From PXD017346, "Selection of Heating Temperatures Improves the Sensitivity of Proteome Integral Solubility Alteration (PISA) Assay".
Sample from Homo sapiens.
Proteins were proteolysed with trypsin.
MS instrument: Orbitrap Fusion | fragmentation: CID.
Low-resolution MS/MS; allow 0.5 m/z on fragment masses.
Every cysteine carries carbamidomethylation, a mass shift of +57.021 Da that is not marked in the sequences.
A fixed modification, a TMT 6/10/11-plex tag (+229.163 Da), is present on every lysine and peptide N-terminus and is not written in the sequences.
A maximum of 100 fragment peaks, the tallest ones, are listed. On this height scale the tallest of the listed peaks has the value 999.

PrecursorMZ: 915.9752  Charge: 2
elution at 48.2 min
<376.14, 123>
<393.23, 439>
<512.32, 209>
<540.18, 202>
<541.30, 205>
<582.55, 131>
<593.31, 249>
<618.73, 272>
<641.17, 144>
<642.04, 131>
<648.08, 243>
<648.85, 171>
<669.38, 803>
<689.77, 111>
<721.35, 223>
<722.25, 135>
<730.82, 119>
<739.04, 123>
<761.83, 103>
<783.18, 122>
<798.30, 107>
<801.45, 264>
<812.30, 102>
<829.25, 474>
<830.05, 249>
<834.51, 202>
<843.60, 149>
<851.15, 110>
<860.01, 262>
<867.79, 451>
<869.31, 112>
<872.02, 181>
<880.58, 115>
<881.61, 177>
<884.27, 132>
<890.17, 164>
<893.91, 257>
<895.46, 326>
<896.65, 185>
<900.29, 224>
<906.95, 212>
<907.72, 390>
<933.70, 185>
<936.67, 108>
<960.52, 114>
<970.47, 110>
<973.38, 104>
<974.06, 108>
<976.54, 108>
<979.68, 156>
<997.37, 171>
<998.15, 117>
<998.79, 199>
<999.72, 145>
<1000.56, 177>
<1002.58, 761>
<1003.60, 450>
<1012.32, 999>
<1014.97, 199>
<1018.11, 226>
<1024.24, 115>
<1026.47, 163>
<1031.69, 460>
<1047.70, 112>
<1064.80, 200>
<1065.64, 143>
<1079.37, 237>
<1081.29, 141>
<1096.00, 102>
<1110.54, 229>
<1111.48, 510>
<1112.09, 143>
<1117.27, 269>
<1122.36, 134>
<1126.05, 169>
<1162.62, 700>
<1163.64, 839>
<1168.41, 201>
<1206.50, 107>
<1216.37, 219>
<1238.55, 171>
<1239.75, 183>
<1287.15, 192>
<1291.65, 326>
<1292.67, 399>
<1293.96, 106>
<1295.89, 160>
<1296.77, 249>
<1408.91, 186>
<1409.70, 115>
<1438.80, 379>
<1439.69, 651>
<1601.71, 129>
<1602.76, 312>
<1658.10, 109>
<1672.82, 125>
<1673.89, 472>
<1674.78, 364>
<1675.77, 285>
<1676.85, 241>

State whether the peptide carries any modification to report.
No.

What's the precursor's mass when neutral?
1829.936 Da, which is the difference m/z − 1.00728 multiplied by 2.

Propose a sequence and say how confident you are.
YFECPALQGIFTR
Assignment confidence: confident, 99%

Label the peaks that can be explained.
{"669.38": "b3", "1002.58": "y9", "1162.62": "y10", "829.25": "b4", "1003.60": "y9 M+1", "393.23": "b1", "1438.80": "y12", "1291.65": "y11", "801.45": "a4", "593.31": "y5", "1110.54": "b7", "721.35": "y6", "906.95": "precursor-H2O 2+", "512.32": "a2", "540.18": "b2", "834.51": "y7", "1238.55": "b8", "997.37": "b6", "722.25": "y6 M+1"}

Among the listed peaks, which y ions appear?
y5, y6, y7, y9, y10, y11 and y12.